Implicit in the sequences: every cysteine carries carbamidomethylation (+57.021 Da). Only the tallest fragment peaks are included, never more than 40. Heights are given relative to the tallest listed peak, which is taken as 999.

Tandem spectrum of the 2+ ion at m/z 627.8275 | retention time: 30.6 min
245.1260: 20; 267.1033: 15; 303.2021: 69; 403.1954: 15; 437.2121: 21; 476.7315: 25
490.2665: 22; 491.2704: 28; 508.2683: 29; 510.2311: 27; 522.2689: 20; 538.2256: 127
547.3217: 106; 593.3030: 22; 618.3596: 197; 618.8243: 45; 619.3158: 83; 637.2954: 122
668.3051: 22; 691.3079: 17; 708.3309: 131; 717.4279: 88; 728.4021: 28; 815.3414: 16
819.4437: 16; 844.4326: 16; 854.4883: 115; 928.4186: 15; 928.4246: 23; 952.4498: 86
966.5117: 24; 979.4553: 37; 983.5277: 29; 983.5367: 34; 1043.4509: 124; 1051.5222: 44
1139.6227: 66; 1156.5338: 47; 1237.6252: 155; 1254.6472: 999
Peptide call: N(+0.98)GVEHVAPFVGK - 98%
Theoretical neutral mass: 1253.6404 Da; Cleavages seen: 9 of 11; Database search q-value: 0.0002
Peak annotations:
m/z 303.20: y3
m/z 547.32: y5
m/z 618.36: y6
m/z 717.43: y7
m/z 854.49: y8
m/z 983.53: y9
m/z 1139.62: y11
m/z 538.23: b5
m/z 637.30: b6
m/z 708.33: b7
m/z 403.20: b8²⁺
m/z 952.45: b9
m/z 476.73: b9²⁺
m/z 1051.52: b10
m/z 966.51: y9-NH3
m/z 691.31: b7-NH3
m/z 510.23: a5
m/z 618.82: p-H2O²⁺
m/z 619.32: p-NH3²⁺
m/z 1254.65: p
m/z 245.13: int PF
m/z 437.21: int EHVA

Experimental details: In terms of species, the sample is from Caulobacter vibrioides NA1000. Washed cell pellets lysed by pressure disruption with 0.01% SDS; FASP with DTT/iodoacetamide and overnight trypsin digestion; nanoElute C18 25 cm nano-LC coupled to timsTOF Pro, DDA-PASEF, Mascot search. Experimental condition: strain: NA1000; material: whole cells. Digestion of the proteins employed trypsin. Mass spectrometer used: timsTOF Pro.